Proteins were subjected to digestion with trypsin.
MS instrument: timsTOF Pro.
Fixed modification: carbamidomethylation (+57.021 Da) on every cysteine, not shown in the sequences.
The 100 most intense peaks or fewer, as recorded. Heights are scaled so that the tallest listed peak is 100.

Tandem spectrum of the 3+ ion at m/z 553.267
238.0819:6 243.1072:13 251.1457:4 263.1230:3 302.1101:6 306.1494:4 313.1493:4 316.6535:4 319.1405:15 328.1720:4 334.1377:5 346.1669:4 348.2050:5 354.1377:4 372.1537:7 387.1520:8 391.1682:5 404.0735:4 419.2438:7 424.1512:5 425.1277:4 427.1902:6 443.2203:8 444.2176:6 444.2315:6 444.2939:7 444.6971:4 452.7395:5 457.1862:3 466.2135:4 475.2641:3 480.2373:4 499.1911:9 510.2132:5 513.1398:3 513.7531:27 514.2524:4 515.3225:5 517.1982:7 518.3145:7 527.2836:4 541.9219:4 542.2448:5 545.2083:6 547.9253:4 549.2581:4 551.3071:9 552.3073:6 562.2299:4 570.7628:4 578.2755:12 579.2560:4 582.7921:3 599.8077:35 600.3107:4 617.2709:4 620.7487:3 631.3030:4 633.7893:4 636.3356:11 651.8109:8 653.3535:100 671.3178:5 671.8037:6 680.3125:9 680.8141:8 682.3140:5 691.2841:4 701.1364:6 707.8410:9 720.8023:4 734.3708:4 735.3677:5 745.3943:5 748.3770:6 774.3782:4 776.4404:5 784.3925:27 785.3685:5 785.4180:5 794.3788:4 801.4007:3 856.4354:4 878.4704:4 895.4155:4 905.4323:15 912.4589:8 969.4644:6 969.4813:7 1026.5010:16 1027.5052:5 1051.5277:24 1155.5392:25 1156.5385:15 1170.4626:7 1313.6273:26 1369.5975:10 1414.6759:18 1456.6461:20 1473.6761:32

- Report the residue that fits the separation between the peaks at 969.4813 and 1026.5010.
  The residue matching the gap of 57.0197 is glycine (G), residue mass 57.0215.

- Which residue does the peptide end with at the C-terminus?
  Arginine, written R.

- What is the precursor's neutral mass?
  Neutral mass = 3 × (m/z − 1.00728) = 1656.779 Da.

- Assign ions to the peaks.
  443.2203 is y3 +HMR | 653.3535 is y5 +PL | 784.3925 is y6 +M | 912.4589 is y7 +Q | 969.4813 is y8 +G | 1026.5010 is y9 +G | 513.7531 is y9^2+ | 1155.5392 is y10 +E | 578.2755 is y10^2+ | 651.8109 is y11^2+ +F | 680.3125 is y12^2+ +G | 1473.6761 is y13 +N | 636.3356 is y5-NH3 | 895.4155 is y7-NH3 | 671.8037 is y12-NH3^2+ | 1456.6461 is y13-NH3 | 785.3685 is y14-NH3^2+ | 671.3178 is b7-H2O | 243.1072 is internal GGQ | 319.1405 is internal NGF | 334.1377 is internal GFE | 348.2050 is internal PLH | 372.1537 is internal EGGQ | 514.2524 is y9^2+ isotope | 680.8141 is y12^2+ isotope | 1027.5052 is y9 isotope | 1156.5385 is y10 isotope

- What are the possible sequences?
  #1 AINGFEGGQMPLHMR (99%)

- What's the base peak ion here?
  The ion observed at m/z 653.3535 is y5. It represents the last 5 residues (PLHMR), charge 1+.

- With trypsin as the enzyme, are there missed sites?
  No missed sites.